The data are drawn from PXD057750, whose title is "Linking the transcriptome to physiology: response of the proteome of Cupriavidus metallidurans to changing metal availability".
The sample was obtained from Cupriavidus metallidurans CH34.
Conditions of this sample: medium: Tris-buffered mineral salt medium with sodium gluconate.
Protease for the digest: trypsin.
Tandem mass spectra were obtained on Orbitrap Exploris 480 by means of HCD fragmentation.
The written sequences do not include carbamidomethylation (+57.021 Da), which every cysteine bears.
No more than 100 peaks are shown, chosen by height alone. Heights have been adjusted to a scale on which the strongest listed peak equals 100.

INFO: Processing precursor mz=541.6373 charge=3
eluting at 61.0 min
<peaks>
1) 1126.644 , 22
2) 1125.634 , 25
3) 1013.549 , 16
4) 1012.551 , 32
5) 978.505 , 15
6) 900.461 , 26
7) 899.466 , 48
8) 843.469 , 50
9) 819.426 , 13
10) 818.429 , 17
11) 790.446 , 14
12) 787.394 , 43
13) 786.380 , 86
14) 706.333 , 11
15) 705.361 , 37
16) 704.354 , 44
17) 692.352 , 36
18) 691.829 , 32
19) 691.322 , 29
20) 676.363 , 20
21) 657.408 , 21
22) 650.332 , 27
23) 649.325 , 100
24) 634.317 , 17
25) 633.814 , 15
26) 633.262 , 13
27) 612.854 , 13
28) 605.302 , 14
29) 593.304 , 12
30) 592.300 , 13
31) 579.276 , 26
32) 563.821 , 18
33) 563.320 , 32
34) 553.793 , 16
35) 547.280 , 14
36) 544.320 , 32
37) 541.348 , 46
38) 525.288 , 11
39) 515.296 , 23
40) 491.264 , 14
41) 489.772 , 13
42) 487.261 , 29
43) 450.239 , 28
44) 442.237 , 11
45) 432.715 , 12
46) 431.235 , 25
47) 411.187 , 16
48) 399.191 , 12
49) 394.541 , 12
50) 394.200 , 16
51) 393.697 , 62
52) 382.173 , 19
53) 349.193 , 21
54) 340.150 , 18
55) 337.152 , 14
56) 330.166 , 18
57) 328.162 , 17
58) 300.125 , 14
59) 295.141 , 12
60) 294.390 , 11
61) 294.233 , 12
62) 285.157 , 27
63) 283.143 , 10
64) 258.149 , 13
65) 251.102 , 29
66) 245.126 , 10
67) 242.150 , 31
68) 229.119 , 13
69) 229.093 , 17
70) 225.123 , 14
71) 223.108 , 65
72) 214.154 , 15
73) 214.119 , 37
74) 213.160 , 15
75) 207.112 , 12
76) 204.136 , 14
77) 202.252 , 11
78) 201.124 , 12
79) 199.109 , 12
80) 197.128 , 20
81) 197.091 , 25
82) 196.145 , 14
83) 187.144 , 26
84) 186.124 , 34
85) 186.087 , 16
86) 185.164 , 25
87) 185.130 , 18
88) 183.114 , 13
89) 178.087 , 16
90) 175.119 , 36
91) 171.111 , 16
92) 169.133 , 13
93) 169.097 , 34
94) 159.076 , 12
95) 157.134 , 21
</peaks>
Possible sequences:
* VNNAVLLLHGTTGTGR | firm, 99%
Molecular formula: C69H119N23O22
Monoisotopic mass: 1621.8900 Da
Intensity explained: 35%
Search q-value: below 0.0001
Protein: Homoserine O-acetyltransferase (MetX-like) (Rmet_4720, Q1LE44)
Precursor neutral mass: 1621.890 Da
Matched peaks: 175.119 (y1) | 186.124 (a2) | 197.091 (b2-17) | 214.119 (b2) | 285.157 (internal NAV) | 328.162 (b3) | 382.173 (b4-17) | 393.697 (y8^2) | 394.200 (y8^2 iso1) | 399.191 (b4) | 450.239 (y9^2) | 491.264 (y5) | 563.320 (y11^2) | 563.821 (y11^2 iso1) | 592.300 (y6) | 612.854 (y12^2) | 649.325 (y7) | 650.332 (y7 iso1) | 786.380 (y8) | 899.466 (y9) | 1012.551 (y10) | 1013.549 (y10 iso1) | 1125.634 (y11) | 1126.644 (y11 iso1)